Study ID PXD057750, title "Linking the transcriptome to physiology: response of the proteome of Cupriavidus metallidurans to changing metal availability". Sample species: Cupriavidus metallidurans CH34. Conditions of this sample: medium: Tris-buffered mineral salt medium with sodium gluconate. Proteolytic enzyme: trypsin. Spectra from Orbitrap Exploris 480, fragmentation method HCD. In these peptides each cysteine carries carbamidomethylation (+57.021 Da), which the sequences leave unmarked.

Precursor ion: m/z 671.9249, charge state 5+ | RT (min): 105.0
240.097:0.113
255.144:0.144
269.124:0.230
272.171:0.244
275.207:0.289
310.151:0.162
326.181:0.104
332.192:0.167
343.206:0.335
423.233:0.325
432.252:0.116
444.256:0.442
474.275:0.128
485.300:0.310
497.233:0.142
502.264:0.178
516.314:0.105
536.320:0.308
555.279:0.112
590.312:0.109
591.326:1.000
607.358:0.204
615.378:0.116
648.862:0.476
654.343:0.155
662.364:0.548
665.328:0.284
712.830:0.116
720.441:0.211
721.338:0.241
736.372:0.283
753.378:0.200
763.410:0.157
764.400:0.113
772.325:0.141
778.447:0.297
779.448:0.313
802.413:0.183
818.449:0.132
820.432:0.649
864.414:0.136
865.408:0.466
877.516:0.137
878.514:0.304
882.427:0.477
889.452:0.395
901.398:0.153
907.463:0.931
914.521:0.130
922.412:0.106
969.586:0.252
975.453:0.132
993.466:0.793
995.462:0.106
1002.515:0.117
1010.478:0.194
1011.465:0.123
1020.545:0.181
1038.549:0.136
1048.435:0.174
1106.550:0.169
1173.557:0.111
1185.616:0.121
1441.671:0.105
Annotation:
269.12: PGN internal
275.21: y2
310.15: ATH internal
423.23: b4
497.23: y8-NH3^2
536.32: b5
590.31: y5
712.83: y12-NH3^2
720.44: b7
721.34: y12^2
753.38: y6
864.41: y7-H2O
865.41: y7-NH3
882.43: y7
993.47: y8-NH3
1010.48: y8
1173.56: y9
1441.67: y12
Call: IATHILAFEGDSHVEFFPGNYQEYEADKK
Certainty: 90%
Modified residues: none
Chemical formula: C154H219N37O48
Calculated monoisotopic mass: 3354.5833 Da
Share of listed intensity explained: 29%
Backbone bonds with an ion: 10 of 28
Protein: Energy-dependent translational throttle protein EttA (yjjK, Q1LID3)
Location: 541-569
Protein's organism: Cupriavidus metallidurans
Neutral mass: 3354.588 Da
Order taken from the database: I1-H4, L6-A7, F8-F17, P18-N20, E25-D27
Likely interfering peptide: APYGLYAEQLSGTAFTAPR/3 at m/z 671.67, with y2 272.17, y3 343.21, y4 444.26, b5 502.26, y5 591.33, y6 662.36, b6 665.33, b7 736.37, y7 763.41, y8 820.43, y9 907.46, y10 1020.55, b10 1106.55